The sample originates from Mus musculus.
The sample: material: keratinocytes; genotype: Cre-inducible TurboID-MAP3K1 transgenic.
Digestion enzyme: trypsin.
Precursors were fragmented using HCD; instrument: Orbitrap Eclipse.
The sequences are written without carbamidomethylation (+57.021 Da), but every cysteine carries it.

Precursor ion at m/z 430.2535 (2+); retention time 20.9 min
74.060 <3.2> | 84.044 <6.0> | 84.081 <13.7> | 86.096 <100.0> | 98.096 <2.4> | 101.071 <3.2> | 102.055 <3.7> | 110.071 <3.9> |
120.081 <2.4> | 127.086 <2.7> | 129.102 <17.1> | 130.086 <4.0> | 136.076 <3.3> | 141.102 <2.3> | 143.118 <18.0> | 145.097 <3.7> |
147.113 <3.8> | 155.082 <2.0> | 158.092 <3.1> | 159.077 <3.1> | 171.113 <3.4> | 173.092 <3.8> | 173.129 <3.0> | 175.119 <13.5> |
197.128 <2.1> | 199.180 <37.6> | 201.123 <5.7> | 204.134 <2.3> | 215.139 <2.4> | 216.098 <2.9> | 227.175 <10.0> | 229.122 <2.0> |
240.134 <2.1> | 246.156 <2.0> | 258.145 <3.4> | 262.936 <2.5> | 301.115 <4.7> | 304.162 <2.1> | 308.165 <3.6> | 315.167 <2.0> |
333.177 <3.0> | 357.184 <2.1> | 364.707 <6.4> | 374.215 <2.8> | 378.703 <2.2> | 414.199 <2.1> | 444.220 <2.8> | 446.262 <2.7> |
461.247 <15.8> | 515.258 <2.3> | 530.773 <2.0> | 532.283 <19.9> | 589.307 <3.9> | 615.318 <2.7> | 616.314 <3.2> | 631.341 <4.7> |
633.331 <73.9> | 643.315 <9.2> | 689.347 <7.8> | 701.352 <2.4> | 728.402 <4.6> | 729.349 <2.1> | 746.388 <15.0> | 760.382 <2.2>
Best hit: LLTASQAR - very high, 99%
Modifications: none; Calculated monoisotopic mass: 858.4923 Da; Backbone bonds with an ion: 6 of 7; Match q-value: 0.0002
Ions assigned: 175.119 [y1]; 246.156 [y2]; 374.215 [y3]; 461.247 [y4]; 532.283 [y5]; 633.331 [y6]; 227.175 [b2]; 158.092 [y1-NH3]; 357.184 [y3-NH3]; 444.220 [y4-NH3]; 515.258 [y5-NH3]; 615.318 [y6-H2O]; 308.165 [y6-H2O 2+]; 728.402 [y7-H2O]; 364.707 [y7-H2O 2+]; 199.180 [a2]; 145.097 [TA-CO internal]; 155.082 [TA-H2O internal]; 159.077 [AS internal]; 173.092 [TA internal]; 197.128 [LT-H2O internal]; 215.139 [LT internal]; 216.098 [SQ internal]; 74.060 [immonium T]; 84.044 [immonium Q-NH3]; 86.096 [immonium L/I]; 101.071 [immonium Q]